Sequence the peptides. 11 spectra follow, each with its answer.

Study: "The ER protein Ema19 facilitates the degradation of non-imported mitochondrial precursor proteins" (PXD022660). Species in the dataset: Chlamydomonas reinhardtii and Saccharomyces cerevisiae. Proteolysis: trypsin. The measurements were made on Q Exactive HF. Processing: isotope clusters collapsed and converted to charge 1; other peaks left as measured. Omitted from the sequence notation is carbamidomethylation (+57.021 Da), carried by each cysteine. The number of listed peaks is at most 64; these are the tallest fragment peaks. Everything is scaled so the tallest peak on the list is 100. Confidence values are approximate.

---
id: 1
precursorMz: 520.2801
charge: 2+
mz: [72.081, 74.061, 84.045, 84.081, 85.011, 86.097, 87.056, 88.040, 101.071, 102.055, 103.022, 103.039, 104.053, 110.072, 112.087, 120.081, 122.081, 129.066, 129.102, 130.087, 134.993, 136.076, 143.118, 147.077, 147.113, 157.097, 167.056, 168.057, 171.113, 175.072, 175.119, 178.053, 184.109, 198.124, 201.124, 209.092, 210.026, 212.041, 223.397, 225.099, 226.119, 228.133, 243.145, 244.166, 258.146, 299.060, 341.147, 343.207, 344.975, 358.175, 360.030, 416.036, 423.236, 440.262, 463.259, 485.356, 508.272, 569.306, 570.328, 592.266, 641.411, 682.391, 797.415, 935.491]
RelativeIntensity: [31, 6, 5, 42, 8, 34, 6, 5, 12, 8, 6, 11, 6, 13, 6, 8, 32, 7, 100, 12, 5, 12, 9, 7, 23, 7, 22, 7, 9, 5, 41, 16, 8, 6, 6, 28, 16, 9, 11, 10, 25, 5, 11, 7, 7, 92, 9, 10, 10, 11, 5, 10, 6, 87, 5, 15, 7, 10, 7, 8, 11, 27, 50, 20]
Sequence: NKDLEPPAR
How sure: very high, 99%
Marked peaks: y4 440.262 | y7 797.415 | immonium K-NH3 84.081 | y1 175.119 | immonium L/I 86.097 | y6 682.391 | b2-NH3 226.119 | b2 243.145 | b3 358.175 | y5 569.306 | y3 343.207 | b3-NH3 341.147 | immonium E 102.055 | immonium R-NH3 112.087 | y4-NH3 423.236 | a1 87.056 | immonium E-H2O 84.045 | immonium D 88.040 | y8²⁺ 463.259

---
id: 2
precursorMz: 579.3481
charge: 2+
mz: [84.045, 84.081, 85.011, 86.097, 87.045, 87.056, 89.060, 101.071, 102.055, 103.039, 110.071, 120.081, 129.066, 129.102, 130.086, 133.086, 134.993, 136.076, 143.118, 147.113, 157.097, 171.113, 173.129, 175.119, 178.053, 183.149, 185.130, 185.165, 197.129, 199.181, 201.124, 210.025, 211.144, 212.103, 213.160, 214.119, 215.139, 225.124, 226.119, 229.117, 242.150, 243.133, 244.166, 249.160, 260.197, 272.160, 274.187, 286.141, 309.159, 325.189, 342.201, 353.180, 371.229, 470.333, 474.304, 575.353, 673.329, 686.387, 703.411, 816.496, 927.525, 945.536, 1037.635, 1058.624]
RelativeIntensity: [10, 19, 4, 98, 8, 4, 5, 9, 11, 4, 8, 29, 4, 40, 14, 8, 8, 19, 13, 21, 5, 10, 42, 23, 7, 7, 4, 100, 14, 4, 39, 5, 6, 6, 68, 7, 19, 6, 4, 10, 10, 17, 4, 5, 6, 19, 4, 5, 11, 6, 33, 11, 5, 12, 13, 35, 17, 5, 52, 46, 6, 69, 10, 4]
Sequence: VLEIQTSLVR
How sure: very high, 99%
Marked peaks: a2 185.165 | immonium L/I 86.097 | y8 945.536 | b2 213.160 | y6 703.411 | y7 816.496 | internal-SL-CO 173.129 | internal-SL 201.124 | y5 575.353 | b3 342.201 | y1 175.119 | internal-LE-CO 215.139 | internal-LE 243.133 | y4 474.304 | immonium E 102.055 | immonium E-H2O 84.045 | internal-IQ 242.150 | immonium Q 101.071 | internal-LE-H2O 225.124 | y8-H2O 927.525 | y6-NH3 686.387 | y2 274.187 | y9 1058.624

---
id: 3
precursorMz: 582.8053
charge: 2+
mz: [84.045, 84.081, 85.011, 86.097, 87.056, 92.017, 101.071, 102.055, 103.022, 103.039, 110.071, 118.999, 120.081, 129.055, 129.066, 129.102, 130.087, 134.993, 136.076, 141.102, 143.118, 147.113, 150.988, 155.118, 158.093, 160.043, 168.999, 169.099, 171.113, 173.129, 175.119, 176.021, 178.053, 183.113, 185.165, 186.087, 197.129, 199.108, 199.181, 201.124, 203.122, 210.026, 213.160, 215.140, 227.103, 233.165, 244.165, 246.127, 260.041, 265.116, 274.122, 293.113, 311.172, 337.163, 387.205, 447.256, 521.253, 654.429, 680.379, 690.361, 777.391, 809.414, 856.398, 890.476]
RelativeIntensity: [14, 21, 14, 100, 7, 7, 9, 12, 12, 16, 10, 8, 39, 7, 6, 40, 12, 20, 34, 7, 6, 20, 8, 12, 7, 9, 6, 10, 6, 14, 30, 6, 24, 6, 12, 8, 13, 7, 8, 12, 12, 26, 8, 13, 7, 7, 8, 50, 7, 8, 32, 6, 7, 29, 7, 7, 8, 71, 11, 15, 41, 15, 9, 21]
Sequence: ANGLETSGIFR
How sure: high, 90%
Marked peaks: immonium L/I 86.097 | immonium F 120.081 | y1 175.119 | y7 809.414 | immonium E-H2O 84.045 | immonium E 102.055 | y6 680.379 | b2 186.087 | a2 158.093 | immonium N 87.056

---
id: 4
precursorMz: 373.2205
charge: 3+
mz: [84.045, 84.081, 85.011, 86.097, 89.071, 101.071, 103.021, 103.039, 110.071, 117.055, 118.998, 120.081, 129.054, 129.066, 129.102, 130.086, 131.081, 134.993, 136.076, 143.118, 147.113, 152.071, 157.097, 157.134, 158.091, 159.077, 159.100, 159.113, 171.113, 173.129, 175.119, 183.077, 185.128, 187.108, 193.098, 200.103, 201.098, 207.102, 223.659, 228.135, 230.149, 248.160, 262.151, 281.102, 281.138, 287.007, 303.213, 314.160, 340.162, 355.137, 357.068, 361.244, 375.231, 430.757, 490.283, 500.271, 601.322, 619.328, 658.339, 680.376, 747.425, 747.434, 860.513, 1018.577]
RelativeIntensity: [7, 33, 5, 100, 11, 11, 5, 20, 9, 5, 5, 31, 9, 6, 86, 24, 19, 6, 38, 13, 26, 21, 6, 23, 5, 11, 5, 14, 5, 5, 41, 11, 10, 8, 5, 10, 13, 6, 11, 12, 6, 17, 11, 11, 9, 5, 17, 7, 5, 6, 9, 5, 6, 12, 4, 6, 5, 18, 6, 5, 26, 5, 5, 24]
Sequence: VSALKEEITK
How sure: very high, 99%
Marked peaks: immonium L/I 86.097 | y1-H2O 129.102 | immonium K-NH3 84.081 | y6 747.425 | y1 147.113 | y1-NH3 130.086 | y9 1018.577 | y5 619.328 | y2 248.160 | a2 159.113 | y7²⁺ 430.757 | b2 187.108 | immonium E-H2O 84.045 | a3 230.149 | internal-LKEE 500.271 | y7 860.513 | y3 361.244 | y5-H2O 601.322 | y4 490.283

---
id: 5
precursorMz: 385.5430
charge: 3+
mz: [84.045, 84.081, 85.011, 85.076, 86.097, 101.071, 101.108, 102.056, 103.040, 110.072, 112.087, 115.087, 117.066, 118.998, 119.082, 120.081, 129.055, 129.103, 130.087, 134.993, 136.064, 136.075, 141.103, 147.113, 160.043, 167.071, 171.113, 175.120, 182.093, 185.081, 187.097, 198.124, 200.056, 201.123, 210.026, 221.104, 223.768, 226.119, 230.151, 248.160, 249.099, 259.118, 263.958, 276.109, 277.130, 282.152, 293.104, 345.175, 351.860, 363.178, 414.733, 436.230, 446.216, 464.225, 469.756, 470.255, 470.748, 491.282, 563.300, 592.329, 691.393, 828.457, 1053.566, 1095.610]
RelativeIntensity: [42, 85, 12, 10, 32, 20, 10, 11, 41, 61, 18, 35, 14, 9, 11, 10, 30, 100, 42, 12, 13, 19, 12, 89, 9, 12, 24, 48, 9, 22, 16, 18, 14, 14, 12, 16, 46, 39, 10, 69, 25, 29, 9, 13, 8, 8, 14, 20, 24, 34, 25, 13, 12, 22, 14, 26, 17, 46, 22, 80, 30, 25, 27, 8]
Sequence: TPQHVTGSVTK
How sure: very high, 99%
Marked peaks: y1-H2O 129.103 | y1 147.113 | immonium K-NH3 84.081 | y6 592.329 | y2 248.160 | immonium H 110.072 | y5 491.282 | immonium Q-NH3 84.045 | y1-NH3 130.087 | internal-PQH 363.178 | y7 691.393 | y10 1053.566 | y8 828.457 | y8²⁺ 414.733 | a2 171.113 | y10³⁺ 351.860 | b4 464.225 | immonium Q 101.071 | internal-VTGS 345.175 | y9-H2O²⁺ 469.756 | a4 436.230 | b4-H2O 446.216 | immonium K 101.108 | y2-H2O 230.151 | b5²⁺ 282.152

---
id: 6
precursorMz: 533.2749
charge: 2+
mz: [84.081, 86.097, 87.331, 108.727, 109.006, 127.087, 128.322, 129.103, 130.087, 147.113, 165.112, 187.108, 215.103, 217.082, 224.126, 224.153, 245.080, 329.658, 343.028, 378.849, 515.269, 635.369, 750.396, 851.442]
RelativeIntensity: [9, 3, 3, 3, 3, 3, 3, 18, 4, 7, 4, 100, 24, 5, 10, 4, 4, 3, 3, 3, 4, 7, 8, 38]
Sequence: DVTDSATTKK
How sure: high, 90%
Marked peaks: a2 187.108 | y8 851.442 | b2 215.103 | y1-H2O 129.103 | immonium K-NH3 84.081 | y7 750.396 | y6 635.369 | y1 147.113 | internal-TD 217.082 | y1-NH3 130.087

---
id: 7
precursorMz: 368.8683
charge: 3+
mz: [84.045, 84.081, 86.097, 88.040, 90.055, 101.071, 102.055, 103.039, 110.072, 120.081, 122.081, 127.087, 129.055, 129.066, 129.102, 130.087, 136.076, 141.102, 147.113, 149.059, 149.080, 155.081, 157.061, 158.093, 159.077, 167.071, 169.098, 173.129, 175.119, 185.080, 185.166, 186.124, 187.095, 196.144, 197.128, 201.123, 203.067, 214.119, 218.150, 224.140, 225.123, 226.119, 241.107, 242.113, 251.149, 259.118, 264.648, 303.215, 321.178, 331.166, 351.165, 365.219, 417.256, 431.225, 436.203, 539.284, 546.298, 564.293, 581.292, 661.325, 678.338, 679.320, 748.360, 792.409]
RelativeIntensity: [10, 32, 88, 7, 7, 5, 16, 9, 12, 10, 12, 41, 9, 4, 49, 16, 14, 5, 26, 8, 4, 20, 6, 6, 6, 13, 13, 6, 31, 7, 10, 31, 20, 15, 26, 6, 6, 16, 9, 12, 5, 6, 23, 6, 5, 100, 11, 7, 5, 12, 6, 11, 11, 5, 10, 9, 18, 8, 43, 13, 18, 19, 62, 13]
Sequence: VNVIDKDSSK
How sure: very high, 99%
Marked peaks: immonium L/I 86.097 | y1-H2O 129.102 | immonium K-NH3 84.081 | a2 186.124 | y1 147.113 | y6 679.320 | y1-NH3 130.087 | b2 214.119 | y7 792.409 | y6-H2O 661.325 | y6-H2O²⁺ 331.166 | y4 436.203 | y5 564.293 | immonium D 88.040 | y3 321.178

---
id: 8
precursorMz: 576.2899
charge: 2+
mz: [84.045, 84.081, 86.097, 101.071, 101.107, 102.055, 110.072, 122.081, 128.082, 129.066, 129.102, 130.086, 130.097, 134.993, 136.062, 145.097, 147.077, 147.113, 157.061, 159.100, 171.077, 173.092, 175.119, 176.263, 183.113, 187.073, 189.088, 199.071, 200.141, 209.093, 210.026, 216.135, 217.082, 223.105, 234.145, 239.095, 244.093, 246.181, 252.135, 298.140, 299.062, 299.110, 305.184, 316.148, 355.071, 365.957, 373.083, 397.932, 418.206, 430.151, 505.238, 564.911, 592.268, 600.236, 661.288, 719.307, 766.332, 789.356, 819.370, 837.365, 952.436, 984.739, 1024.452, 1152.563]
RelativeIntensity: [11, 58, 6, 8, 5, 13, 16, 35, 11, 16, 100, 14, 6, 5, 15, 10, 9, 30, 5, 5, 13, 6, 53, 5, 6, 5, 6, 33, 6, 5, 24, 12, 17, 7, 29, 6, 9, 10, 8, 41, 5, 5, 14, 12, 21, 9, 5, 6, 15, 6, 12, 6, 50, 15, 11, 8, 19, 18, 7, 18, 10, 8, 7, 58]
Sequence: KANESMSVASK
How sure: high, 90%
Marked peaks: y1-H2O 129.102 | immonium K-NH3 84.081 | y1 147.113 | y2 234.145 | y1-NH3 130.086 | y3 305.184 | immonium E 102.055 | y2-H2O 216.135 | b6 661.288 | immonium E-H2O 84.045 | y9 952.436 | b2 200.141 | b2-NH3 183.113 | a1 101.107

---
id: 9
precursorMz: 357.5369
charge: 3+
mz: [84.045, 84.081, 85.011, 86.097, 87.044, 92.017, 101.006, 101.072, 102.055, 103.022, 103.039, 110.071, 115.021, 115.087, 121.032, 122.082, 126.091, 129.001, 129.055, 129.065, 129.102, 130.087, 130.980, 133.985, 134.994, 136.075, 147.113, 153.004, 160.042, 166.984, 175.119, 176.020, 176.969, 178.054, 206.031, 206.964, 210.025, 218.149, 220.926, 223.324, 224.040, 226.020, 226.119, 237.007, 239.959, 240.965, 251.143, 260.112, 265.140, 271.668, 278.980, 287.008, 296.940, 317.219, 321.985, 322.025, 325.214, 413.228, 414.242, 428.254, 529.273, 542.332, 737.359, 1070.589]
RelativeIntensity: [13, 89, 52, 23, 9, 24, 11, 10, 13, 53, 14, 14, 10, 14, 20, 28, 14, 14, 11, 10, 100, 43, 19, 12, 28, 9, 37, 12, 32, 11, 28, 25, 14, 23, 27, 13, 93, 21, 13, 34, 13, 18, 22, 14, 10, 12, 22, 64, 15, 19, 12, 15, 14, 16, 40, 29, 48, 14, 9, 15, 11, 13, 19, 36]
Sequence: DRKEPQVAK
How sure: high, 90%
Marked peaks: y1-H2O 129.102 | immonium K-NH3 84.081 | y1-NH3 130.087 | y1 147.113 | parent 1070.589 | y2 218.149 | b6-NH3 737.359 | y5²⁺ 271.668 | y3 317.219 | y4-NH3 428.254 | b4²⁺ 265.140 | immonium E 102.055 | y5 542.332 | immonium E-H2O 84.045 | b4 529.273 | immonium Q 101.072

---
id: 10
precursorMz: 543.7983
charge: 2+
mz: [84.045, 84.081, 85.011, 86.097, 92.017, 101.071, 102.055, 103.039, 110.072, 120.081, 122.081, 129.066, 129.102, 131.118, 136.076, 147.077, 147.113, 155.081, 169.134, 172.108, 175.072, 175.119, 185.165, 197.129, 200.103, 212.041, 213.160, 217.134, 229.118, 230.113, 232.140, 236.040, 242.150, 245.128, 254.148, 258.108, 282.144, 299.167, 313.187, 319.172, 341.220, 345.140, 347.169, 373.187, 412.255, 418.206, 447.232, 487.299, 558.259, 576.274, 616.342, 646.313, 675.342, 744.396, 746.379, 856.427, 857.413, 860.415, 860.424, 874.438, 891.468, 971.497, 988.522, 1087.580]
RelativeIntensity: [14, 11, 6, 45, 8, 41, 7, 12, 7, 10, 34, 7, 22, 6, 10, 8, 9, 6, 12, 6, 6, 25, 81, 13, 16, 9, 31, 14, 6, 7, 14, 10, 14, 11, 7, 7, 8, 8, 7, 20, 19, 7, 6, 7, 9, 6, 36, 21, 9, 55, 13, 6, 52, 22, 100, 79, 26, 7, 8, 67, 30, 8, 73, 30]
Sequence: VLQAVEQGSR
How sure: very high, 99%
Marked peaks: y7 746.379 | a2 185.165 | y8-H2O 856.427 | y8 874.438 | y5 576.274 | y6 675.342 | immonium L/I 86.097 | immonium Q 101.071 | y4 447.232 | b2 213.160 | y8-NH3 857.413 | y1 175.119 | y3 319.172 | b3 341.220 | internal-QA 200.103 | internal-LQ 242.150 | immonium E-H2O 84.045 | b4 412.255 | y5-H2O 558.259 | internal-EQ 258.108 | immonium E 102.055 | internal-EQ-CO 230.113 | internal-LQA 313.187 | internal-QA-CO 172.108 | internal-VE 229.118

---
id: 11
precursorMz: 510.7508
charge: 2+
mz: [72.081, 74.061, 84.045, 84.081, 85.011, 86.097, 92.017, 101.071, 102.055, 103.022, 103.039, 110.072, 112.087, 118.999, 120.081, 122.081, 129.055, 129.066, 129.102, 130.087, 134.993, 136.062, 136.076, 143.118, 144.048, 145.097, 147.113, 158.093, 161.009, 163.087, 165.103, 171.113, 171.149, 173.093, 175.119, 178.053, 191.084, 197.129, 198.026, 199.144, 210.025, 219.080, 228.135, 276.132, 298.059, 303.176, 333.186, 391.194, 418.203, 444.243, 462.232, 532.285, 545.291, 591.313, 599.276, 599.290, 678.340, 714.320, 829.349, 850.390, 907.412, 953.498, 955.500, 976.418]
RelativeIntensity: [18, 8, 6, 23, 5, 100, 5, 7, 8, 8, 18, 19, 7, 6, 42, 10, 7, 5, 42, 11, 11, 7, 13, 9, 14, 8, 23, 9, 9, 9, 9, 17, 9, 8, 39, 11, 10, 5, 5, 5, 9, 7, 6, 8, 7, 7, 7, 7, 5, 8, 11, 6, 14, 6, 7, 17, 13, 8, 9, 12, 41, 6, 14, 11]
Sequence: IGGDSSLSER
How sure: very high, 99%
Marked peaks: immonium L/I 86.097 | y9 907.412 | y1 175.119 | b2 171.113 | y6 678.340 | y8 850.390 | y1-NH3 158.093 | a2 143.118 | immonium E 102.055 | immonium R-NH3 112.087 | y3 391.194 | immonium E-H2O 84.045 | y5 591.313 | b3 228.135